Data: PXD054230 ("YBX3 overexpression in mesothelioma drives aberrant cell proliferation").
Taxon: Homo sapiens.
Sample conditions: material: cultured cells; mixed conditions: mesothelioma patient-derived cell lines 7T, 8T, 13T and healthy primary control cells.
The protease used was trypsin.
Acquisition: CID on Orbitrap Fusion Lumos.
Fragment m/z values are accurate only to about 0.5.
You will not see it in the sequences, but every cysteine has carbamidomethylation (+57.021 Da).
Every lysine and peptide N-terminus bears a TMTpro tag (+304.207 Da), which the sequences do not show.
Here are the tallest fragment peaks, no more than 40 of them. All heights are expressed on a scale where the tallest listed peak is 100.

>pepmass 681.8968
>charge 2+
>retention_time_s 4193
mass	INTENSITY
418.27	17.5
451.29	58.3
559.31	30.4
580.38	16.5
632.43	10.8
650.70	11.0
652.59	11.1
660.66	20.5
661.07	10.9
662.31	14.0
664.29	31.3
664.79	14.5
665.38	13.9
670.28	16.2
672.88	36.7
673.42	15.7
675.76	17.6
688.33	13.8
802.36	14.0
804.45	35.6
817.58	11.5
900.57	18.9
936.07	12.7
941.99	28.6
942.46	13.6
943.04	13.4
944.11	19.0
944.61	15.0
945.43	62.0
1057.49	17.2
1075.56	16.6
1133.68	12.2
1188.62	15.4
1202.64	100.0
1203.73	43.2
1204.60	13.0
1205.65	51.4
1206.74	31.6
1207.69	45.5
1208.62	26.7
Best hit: IQEELSALR (0.99)
Molecular formula: C53[13C]7H104N14[15N]2O19 | Precursor mass error: -3.6 ppm | Backbone bonds with an ion: 5 of 8 | From protein: SUN domain-containing protein 2 (SUN2, Q9UH99) | Position in protein: 355-363 | Organism: Homo sapiens | Precursor neutral mass: 1361.779 Da | Order not shown by the fragments: Q2-E3, L5-A7
Ions assigned:
418.27 → b1
559.31 → y5
672.88 → precursor-H2O²⁺
688.33 → y6
804.45 → b4
900.57 → b5-NH3
945.43 → y8
1057.49 → b7-H2O
1075.56 → b7
1188.62 → b8